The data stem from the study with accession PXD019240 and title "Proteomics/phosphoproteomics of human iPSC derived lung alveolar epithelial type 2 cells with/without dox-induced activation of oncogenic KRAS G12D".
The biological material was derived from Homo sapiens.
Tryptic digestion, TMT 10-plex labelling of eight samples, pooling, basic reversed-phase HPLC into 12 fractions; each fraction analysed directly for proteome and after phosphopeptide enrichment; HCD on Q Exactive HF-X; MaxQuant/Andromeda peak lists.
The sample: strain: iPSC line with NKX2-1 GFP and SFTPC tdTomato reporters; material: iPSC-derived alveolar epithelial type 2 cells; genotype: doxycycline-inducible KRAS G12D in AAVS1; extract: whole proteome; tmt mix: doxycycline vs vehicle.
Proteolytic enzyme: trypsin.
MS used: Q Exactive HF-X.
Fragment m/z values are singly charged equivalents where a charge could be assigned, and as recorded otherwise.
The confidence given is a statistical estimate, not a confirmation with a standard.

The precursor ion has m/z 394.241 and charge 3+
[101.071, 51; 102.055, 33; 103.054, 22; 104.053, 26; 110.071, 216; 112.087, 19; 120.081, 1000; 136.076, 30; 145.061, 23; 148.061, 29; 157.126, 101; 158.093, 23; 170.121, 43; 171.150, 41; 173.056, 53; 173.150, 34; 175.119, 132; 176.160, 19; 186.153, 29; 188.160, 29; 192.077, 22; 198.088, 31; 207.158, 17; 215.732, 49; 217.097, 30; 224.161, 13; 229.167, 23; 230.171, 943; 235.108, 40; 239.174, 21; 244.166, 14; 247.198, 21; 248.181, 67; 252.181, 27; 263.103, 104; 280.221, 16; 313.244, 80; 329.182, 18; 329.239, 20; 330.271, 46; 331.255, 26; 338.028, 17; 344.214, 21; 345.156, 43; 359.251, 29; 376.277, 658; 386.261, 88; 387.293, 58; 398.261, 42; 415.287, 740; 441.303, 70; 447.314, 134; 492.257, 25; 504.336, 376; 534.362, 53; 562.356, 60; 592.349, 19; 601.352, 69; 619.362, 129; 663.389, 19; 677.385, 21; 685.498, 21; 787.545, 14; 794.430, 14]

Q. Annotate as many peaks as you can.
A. y1 (376.277), y2 (447.314), y2++ (224.161), y3 (504.336), y4 (619.362), b2 (415.287), b3 (562.356), b4 (677.385), y1-NH3 (359.251), y4-H2O (601.352), b2-NH3 (398.261), a2 (387.293), a3 (534.362), int(DG-CO) (145.061), int(DG) (173.056), int(FD-CO) (235.108), int(FD) (263.103), imm(F) (120.081), tag ion (230.171)

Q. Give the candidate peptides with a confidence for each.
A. GK(tmt)FDGAK(tmt) (fairly confident)